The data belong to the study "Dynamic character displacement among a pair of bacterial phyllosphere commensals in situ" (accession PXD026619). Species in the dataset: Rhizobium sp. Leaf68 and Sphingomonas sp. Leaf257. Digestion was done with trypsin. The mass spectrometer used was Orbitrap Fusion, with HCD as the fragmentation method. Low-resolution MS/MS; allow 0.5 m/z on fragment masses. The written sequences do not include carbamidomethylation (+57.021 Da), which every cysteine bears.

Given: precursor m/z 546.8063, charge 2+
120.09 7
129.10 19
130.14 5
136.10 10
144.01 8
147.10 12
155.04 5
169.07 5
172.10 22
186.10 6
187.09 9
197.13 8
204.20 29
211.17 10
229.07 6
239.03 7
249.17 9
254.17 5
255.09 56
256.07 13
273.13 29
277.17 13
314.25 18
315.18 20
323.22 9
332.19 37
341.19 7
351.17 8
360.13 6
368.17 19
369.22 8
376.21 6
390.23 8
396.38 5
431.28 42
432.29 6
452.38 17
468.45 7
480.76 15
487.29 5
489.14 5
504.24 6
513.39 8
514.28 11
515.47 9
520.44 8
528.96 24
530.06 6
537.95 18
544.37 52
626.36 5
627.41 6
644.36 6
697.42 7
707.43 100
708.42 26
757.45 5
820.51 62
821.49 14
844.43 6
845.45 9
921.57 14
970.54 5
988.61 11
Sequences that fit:
  NGTLYLVQGK - near certain, 99%
Calculated mass: 1091.5975 Da
Mass error: +0.5 ppm
Backbone bonds with an ion: 8 of 9
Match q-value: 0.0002
Measured neutral mass: 1091.598 Da
What each peak is: y1-H2O = 129.10, imm. Y = 136.10, a2 = 144.01, y1 = 147.10, b2-NH3 = 155.04, b2 = 172.10, y2-H2O = 186.10, y2-NH3 = 187.09, y2 = 204.20, b3-H2O = 255.09, b3 = 273.13, y3-H2O = 314.25, y3-NH3 = 315.18, y3 = 332.19, b4-H2O = 368.17, y4 = 431.28, y4+i = 432.29, precursor-H2O^2 = 537.95, y5 = 544.37, b6-H2O = 644.36, y6 = 707.43, y6+i = 708.42, y7 = 820.51, y7+i = 821.49, y8 = 921.57